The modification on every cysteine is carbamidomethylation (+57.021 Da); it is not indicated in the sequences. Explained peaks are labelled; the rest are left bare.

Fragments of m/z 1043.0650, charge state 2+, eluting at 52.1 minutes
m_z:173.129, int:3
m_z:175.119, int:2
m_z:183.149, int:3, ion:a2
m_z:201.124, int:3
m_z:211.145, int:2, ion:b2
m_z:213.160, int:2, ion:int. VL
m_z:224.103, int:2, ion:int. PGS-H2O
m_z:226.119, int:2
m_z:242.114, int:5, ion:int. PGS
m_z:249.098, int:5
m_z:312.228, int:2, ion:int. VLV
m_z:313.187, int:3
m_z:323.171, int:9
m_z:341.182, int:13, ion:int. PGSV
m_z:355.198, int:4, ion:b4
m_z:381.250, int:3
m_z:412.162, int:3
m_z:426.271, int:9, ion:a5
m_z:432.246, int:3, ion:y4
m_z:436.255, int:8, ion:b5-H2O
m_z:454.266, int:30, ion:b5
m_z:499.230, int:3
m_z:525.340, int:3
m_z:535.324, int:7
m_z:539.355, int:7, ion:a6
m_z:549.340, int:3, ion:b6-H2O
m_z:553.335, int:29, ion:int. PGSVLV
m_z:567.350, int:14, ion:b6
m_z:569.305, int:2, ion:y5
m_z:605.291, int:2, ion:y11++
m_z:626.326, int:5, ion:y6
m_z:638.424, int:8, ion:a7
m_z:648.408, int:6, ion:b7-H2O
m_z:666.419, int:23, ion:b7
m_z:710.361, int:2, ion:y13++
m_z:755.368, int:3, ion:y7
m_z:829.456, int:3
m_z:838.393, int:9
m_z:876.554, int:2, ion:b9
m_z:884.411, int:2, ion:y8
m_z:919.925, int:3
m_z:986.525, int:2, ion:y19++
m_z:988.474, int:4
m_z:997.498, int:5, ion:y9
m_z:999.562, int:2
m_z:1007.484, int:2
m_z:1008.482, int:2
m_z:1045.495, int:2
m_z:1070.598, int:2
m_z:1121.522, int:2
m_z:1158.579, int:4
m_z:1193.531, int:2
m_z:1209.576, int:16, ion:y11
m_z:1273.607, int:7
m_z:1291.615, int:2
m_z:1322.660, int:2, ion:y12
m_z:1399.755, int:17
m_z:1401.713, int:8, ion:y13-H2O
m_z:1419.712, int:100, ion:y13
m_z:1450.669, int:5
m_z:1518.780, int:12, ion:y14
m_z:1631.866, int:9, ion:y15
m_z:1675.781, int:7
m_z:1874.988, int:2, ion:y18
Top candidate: IPGSVLVPLPDIEEGHGIDK
Certainty: 99%
Chemical formula: C94H153N23O30
Calculated mass: 2084.1154 Da
Precursor error: +0.0 ppm
Explained intensity: 74%
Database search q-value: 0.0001
Species: Synechocystis sp.
Order not fixed by the main ion series: G3-S4, P10-D11, G17-K20

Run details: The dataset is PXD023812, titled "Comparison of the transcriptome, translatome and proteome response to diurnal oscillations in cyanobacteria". The sample is from Synechocystis sp. PCC 6803 substr. GT-I. The peptides result from digestion with trypsin. Instrument used: Q Exactive HF. Fragmentation used: HCD.